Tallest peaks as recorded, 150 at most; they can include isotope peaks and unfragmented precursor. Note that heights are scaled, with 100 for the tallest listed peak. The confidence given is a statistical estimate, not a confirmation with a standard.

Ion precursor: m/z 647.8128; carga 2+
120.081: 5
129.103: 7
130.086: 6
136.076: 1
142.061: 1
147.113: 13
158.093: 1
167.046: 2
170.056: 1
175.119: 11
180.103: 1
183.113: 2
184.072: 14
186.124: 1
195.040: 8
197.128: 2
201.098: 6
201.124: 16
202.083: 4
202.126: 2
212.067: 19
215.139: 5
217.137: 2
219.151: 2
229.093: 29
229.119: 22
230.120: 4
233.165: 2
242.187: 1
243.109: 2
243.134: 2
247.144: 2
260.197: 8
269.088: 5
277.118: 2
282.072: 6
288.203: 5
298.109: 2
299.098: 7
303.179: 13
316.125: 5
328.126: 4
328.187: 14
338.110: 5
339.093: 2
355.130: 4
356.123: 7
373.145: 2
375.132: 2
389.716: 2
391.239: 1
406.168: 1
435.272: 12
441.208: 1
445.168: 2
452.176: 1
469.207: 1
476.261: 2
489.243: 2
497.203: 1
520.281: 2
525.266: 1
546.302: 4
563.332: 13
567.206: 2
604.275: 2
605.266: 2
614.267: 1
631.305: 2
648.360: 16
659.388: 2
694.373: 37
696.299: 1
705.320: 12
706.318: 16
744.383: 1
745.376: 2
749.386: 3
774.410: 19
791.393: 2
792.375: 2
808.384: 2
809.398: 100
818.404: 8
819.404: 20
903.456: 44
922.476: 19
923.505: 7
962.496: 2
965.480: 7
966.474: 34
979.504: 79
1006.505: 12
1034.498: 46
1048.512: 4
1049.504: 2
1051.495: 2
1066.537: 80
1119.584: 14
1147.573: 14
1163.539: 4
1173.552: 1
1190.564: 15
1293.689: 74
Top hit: NNSGIDMQFLR, 99%
PTMs: none; Formula: C54H87N17O18S; Mass error: -1.9 ppm; Matched intensity: 49%; Cleavages seen: 9 of 10; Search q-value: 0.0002; Protein: Methyltransferase-like protein 5 (LOC113491736, A0A7E5V8U1); Residues whose order the peaks leave open: none
Marked peaks: 809.398 (y6), 1066.537 (y9), 979.504 (y8), 694.373 (y5), 229.093 (b2), 229.119 (internal ID), 212.067 (b2-NH3), 922.476 (y7), 201.124 (internal ID-CO), 184.072 (internal NS-H2O), 563.332 (y4), 435.272 (y3), 175.119 (y1), 356.123 (b4-NH3), 299.098 (b3-NH3), 201.098 (a2), 316.125 (b3), 288.203 (y2), 120.081 (immonium F), 230.120 (internal ID+i), 202.083 (internal NS), 546.302 (y4-NH3), 792.375 (y6-NH3), 202.126 (internal ID-CO+i), 373.145 (b4), 375.132 (internal DMQ), 791.393 (y6-H2O), 469.207 (b5-NH3), 158.093 (y1-NH3)

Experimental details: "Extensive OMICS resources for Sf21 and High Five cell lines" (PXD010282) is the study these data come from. The study covers Spodoptera frugiperda and Trichoplusia ni. The sample: strain: High Five; material: cells; extract: tryptic peptides, high pH reversed-phase prefractionated; method: MaxQuant Andromeda peak list, HCD FTMS. Protease for the digest: trypsin. Charge deconvolution was applied to those fragments whose charge was readable.